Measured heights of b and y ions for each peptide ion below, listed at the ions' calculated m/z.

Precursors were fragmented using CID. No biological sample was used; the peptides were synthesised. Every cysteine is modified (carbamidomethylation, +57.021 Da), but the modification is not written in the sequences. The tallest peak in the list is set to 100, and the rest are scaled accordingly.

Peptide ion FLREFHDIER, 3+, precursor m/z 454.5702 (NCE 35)
152.584 1 y_2^2+
175.119 20 y_1
209.126 1 y_3^2+
209.134 1 b_3^2+
261.160 2 b_2
266.640 1 y_4^2+
273.655 1 b_4^2+
304.162 7 y_2
335.169 26 y_5^2+
347.190 1 b_5^2+
408.704 47 y_6^2+
415.719 48 b_6^2+
417.246 40 y_3
417.261 40 b_3
473.225 52 y_7^2+
473.233 52 b_7^2+
529.775 10 b_8^2+
532.273 100 y_4
546.303 44 b_4
551.275 21 y_8^2+
594.296 44 b_9^2+
607.817 10 y_9^2+
669.331 6 y_5
693.372 19 b_5
816.400 1 y_6
830.431 2 b_6
945.442 1 y_7
945.458 1 b_7
1058.542 1 b_8

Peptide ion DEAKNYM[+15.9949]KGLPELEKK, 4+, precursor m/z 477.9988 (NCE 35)
138.108 1 y_2^2+
147.113 4 y_1
173.116 1 y_4^3+
202.629 1 y_3^2+
216.131 1 y_5^3+
245.077 26 b_2
248.481 1 y_6^3+
259.171 30 y_4^2+
275.208 13 y_2
279.630 1 b_5^2+
286.176 1 y_7^3+
316.114 3 b_3
332.820 1 b_8^3+
361.161 2 b_6^2+
372.219 23 y_6^2+
389.522 3 b_10^3+
396.893 3 y_10^3+
404.250 15 y_3
421.873 6 b_11^3+
428.761 12 y_7^2+
434.679 4 b_7^2+
444.209 2 b_4
451.248 11 y_11^3+
464.887 20 b_12^3+
489.262 3 y_12^3+
498.726 1 b_8^2+
502.582 2 b_13^3+
517.334 28 y_4
521.319 6 y_9^2+
527.237 3 b_9^2+
531.961 17 y_13^3+
545.596 4 b_14^3+
555.640 100 y_14^3+
558.252 4 b_5
583.779 18 b_10^2+
588.294 6 b_15^3+
598.654 1 y_15^3+
632.306 2 b_11^2+
646.377 6 y_5
676.368 2 y_11^2+
696.827 29 b_12^2+
721.315 2 b_6
733.390 10 y_12^2+
743.430 10 y_6
753.369 6 b_13^2+
797.437 1 y_13^2+
817.890 14 b_14^2+
856.514 1 y_7
868.351 1 b_7
913.535 1 y_8
996.445 1 b_8
1041.630 1 y_9
1053.467 1 b_9
1166.551 1 b_10
1263.604 1 b_11
1392.646 1 b_12

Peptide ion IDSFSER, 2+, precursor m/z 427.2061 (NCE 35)
175.119 2 y_1
229.118 48 b_2
269.635 1 y_4^2+
304.162 15 y_2
313.151 2 y_5^2+
316.150 6 b_3
370.664 1 y_6^2+
391.194 26 y_3
463.219 2 b_4
538.262 12 y_4
550.251 1 b_5
625.294 100 y_5
679.293 1 b_6
740.321 20 y_6

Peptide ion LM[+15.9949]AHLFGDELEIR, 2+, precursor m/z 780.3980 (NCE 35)
261.127 3 b_2
288.203 17 y_2
332.164 2 b_3
416.214 1 y_7^2+
417.246 4 y_3
451.215 1 b_8^2+
469.223 13 b_4
515.737 1 b_9^2+
530.330 10 y_4
546.290 1 y_9^2+
572.279 1 b_10^2+
582.307 25 b_5
614.820 27 y_10^2+
636.800 1 b_11^2+
650.338 31 y_11^2+
659.372 33 y_5
693.342 1 b_12^2+
723.856 6 y_12^2+
729.375 24 b_6
774.399 4 y_6
786.397 1 b_7
831.421 58 y_7
901.424 19 b_8
978.489 100 y_8
1030.466 6 b_9
1091.573 48 y_9
1143.550 4 b_10
1228.632 14 y_10
1272.593 19 b_11
1299.669 13 y_11
1385.677 6 b_12
1446.705 1 y_12

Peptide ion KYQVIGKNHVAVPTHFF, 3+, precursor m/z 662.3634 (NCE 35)
260.150 1 b_4^2+
276.134 1 y_4^2+
292.166 7 b_2
313.155 12 y_2
324.661 1 y_5^2+
345.203 1 b_6^2+
374.195 2 y_6^2+
409.250 4 b_7^2+
420.224 6 b_3
450.214 6 y_3
459.248 2 y_8^2+
466.272 4 b_8^2+
519.293 6 b_4
534.801 14 b_9^2+
551.261 6 y_4
584.335 100 b_10^2+
584.799 100 y_10^2+
619.854 38 b_11^2+
632.377 14 b_5
648.314 35 y_5
669.388 20 b_12^2+
677.357 7 y_12^2+
689.398 6 b_6
717.914 5 b_13^2+
733.899 10 y_13^2+
747.382 13 y_6
768.438 34 b_14^2+
783.433 13 y_14^2+
817.493 6 b_7
818.420 47 y_7
836.968 68 b_15^2+
847.462 14 y_15^2+
910.502 9 b_16^2+
917.488 11 y_8
928.994 28 y_16^2+
931.536 14 b_8
1054.547 2 y_9
1068.595 2 b_9
1167.663 1 b_10
1168.590 1 y_10
1238.700 1 b_11
1296.685 1 y_11
1337.769 1 b_12
1353.706 1 y_12
1466.790 1 y_13
1565.859 1 y_14